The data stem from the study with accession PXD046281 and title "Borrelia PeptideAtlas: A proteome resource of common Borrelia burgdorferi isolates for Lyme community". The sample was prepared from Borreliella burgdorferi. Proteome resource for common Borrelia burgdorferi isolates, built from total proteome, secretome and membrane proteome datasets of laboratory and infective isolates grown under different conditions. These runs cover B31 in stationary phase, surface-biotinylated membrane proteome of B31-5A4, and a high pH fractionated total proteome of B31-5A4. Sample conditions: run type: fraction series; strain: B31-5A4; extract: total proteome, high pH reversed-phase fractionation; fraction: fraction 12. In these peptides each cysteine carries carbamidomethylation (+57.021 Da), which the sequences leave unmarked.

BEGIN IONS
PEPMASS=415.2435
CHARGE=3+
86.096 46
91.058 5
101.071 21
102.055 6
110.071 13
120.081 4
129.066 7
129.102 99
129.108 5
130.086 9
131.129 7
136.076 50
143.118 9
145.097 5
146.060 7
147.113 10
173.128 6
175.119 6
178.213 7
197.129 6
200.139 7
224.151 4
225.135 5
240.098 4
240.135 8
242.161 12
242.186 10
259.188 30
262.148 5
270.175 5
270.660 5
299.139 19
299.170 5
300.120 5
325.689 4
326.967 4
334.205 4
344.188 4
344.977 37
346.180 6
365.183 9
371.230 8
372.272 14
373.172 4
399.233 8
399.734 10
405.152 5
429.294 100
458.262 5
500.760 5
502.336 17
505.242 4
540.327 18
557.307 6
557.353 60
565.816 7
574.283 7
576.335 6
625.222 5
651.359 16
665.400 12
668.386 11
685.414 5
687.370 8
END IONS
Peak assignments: no ion series assigned
Sequence: no peptide assigned
Neutral mass: 1242.709 Da